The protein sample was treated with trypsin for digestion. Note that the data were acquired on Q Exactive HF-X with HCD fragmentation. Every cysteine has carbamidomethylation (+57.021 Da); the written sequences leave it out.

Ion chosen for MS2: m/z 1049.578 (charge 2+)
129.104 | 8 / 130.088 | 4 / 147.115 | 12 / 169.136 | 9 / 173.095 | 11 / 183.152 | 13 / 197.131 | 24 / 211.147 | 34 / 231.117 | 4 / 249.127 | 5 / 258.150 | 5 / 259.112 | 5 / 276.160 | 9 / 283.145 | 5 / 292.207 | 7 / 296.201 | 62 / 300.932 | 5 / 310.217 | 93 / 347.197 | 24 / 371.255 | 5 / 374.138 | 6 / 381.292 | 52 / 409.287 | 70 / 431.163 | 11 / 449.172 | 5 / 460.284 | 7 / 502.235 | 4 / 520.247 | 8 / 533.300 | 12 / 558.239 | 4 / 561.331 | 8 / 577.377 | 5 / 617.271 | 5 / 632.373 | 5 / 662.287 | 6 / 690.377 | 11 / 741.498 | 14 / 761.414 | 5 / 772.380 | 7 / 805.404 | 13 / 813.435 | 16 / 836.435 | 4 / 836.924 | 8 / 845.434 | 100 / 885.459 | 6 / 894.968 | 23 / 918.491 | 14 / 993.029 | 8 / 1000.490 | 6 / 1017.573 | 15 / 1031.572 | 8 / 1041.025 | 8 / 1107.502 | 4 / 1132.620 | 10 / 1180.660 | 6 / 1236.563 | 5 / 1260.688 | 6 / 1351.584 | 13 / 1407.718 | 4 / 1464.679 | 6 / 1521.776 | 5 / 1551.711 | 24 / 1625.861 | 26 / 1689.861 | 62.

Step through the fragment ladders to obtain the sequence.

The uncharged mass of the precursor at m/z 1049.578 (2+) is 2097.141 Da.

y-ion ladder, read starting at the C-terminus, from H2O plus a proton (19.018):
y1 147.115: +128.097 = K
y2 276.160: +129.045 = E
y3 347.197: +71.037 = A
y4 460.284: +113.087 = L/I
y5 561.331: +101.047 = T
y6 690.377: +129.046 = E
y7 805.404: +115.027 = D
y8 918.491: +113.087 = L/I
y9 1031.572: +113.081 = L/I
y10 1132.620: +101.048 = T
y11 1260.688: +128.068 = Q
y12 1407.718: +147.030 = M(+15.99)
y13 1521.776: +114.058 = N
y15 1689.861: +168.085 = perhaps A + P (order unknown)
Last y -> MH+ (whole peptide): 408.29 = residues left unassigned

From the N-terminus, the b series, with one proton (1.007) as its origin:
b2 211.147: +210.140 = perhaps L/I + P (order unknown)
b3 310.217: +99.070 = V
b4 409.287: +99.070 = V
b6 577.377: +168.090 = perhaps A + P (order unknown)
b 1180.660: +603.283 = residues left unassigned

What the steps support is {210.140}VV{168.090}NM(ox)QTLLDETLAEK; they leave the rest open. L = Leu or Ile.

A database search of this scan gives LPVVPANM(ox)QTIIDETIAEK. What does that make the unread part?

LP accounts for the 210.140 gap (calc. 210.137).
PA accounts for the 168.090 gap (calc. 168.090).
Total: 2097.103 Da calculated, 2097.141 Da from the precursor.

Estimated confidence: almost certain, 99%
Matched peaks:
845.434 y15^2
310.217 b3
409.287 b4
296.201 PVV internal
1689.861 y15
381.292 a4
211.147 b2
1625.861 y15-CH4SO
347.197 y3
197.131 PV internal
894.968 y16^2
813.435 y15-CH4SO^2
1017.573 parent-CH4SO^2
918.491 y8
805.404 y7
183.152 a2
147.115 y1
690.377 y6
1132.620 y10
169.136 PV-CO internal
276.160 y2
993.029 y18^2
836.924 y15-NH3^2
561.331 y5
129.104 y1-H2O
1031.572 y9
292.207 b3-H2O
460.284 y4
1180.660 b11
1260.688 y11
258.150 y2-H2O
577.377 b6
283.145 PAN internal
1521.776 y13
836.435 y15-H2O^2
130.088 y1-NH3
558.239 PANM(ox)Q internal
1407.718 y12